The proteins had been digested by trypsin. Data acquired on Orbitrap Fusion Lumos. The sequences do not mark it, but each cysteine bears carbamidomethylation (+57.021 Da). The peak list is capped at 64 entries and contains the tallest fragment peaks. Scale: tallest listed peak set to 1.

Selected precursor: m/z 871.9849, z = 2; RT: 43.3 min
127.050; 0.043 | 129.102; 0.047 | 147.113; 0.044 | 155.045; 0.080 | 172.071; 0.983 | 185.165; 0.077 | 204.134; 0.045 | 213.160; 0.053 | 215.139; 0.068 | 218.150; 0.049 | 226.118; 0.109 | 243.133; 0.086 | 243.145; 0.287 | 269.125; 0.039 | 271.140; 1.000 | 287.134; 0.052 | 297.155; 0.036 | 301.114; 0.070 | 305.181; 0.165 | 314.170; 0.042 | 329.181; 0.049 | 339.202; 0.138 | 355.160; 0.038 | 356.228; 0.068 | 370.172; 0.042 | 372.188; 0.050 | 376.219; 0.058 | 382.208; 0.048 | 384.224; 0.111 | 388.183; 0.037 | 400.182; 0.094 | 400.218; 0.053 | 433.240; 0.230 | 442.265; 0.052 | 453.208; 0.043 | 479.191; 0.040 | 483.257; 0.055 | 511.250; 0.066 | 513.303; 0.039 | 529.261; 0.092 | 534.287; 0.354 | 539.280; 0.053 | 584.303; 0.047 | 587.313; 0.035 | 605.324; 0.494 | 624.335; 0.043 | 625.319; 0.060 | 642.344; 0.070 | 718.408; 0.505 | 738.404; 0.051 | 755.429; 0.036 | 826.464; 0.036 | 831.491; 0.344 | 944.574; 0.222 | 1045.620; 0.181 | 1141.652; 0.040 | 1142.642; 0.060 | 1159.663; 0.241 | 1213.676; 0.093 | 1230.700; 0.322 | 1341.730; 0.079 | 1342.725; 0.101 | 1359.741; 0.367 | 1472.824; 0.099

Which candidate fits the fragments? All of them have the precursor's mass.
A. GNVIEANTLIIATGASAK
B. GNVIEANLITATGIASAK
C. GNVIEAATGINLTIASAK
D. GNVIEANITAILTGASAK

GNVIEANTLIIATGASAK, labeled A. Per candidate, the matched b and y ions number 19 for A, 14 for B, 12 for C and 16 for D.

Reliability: 0.99
Annotation:
ion	m/z
b3	271.140
b2	172.071
y8	718.408
y7	605.324
y14	1359.741
y6	534.287
y9	831.491
y13	1230.700
a3	243.145
y12	1159.663
y5	433.240
y10	944.574
y11	1045.620
y3	305.181
b4	384.224
y14-NH3	1342.725
y15	1472.824
y13-NH3	1213.676
internal-IE	243.133
b2-NH3	155.045
y14-H2O	1341.730
internal-VI-CO	185.165
a4	356.228
internal-TL	215.139
y12-NH3	1142.642
y4	376.219
internal-VI	213.160
internal-ANTL	400.218
internal-NTLI	442.265
internal-ANT	287.134
internal-NTL	329.181
y2	218.150
y1-H2O	129.102
b6	584.303
y1	147.113
internal-IEA	314.170
y12-H2O	1141.652
internal-ANT-H2O	269.125
y7-H2O	587.313